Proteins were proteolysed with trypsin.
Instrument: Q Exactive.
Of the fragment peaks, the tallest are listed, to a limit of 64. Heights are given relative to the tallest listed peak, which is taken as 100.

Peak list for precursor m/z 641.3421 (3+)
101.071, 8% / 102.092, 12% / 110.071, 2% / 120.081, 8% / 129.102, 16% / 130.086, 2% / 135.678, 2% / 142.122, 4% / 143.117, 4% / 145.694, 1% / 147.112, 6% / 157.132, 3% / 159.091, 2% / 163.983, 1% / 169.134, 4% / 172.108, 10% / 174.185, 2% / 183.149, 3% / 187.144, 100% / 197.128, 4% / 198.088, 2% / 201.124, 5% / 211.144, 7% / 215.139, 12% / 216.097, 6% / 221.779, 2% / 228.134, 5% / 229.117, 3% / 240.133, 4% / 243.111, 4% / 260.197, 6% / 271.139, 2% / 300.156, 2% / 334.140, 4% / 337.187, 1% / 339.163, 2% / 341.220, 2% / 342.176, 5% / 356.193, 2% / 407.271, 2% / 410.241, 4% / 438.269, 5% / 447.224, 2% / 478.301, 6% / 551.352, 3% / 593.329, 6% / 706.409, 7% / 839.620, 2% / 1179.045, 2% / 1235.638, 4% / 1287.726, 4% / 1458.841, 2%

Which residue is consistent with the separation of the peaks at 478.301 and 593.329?
gap=115.028; residue=aspartate (D); residue mass=115.027

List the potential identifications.
TINTEKETADILDAFIK
Probability: 99%

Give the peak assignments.
immonium F = 120.081, y1-H2O = 129.102, y1-NH3 = 130.086, y1 = 147.112, a2 = 187.144, b2-H2O = 197.128, internal-NT-H2O = 198.088, internal-DI-CO = 201.124, b2 = 215.139, internal-NT = 216.097, internal-IN = 228.134, internal-DI = 229.117, y2 = 260.197, internal-ADI = 300.156, internal-DAF = 334.140, y3 = 407.271, internal-LDAF = 447.224, y4 = 478.301, y5 = 593.329, y6 = 706.409, y11 = 1235.638

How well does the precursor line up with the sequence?
A theoretical m/z of 641.3421 puts the error at 0.0 ppm.

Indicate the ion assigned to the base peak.
m/z 187.144 is a2: the first 2 residues (TI), charge 1+, minus CO.